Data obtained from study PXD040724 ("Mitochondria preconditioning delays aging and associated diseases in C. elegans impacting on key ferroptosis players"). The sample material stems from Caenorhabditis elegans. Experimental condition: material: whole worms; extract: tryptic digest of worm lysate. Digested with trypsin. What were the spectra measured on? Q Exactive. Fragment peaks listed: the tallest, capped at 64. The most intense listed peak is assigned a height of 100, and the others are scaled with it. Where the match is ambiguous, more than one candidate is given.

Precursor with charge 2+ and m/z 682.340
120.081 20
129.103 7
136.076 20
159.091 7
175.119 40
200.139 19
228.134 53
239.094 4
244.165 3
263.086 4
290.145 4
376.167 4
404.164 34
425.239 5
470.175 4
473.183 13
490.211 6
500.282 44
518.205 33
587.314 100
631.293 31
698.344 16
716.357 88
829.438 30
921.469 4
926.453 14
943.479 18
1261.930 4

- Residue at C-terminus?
  It is arginine (R).

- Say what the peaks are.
  587.31 = y5 | 716.36 = y6 | 228.13 = internal-LN | 500.28 = y4 | 175.12 = y1 | 518.21 = b4-NH3 | 631.29 = b5-NH3 | 829.44 = y7 | 120.08 = imm F | 200.14 = internal-LN-CO | 943.48 = y8 | 698.34 = y6-H2O | 926.45 = y8-NH3 | 290.15 = y2

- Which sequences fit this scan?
  C[Carbamidomethyl]FLNLESPIDR
Confidence in the match: firm
Close rivals: none

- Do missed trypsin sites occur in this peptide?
  No, none.

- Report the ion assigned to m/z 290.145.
  m/z 290.145: y2, the last 2 residues (DR), charge 1+.

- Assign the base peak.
  The ion y5 gives the peak at m/z 587.314; it corresponds to the last 5 residues (SPIDR), charge 1+.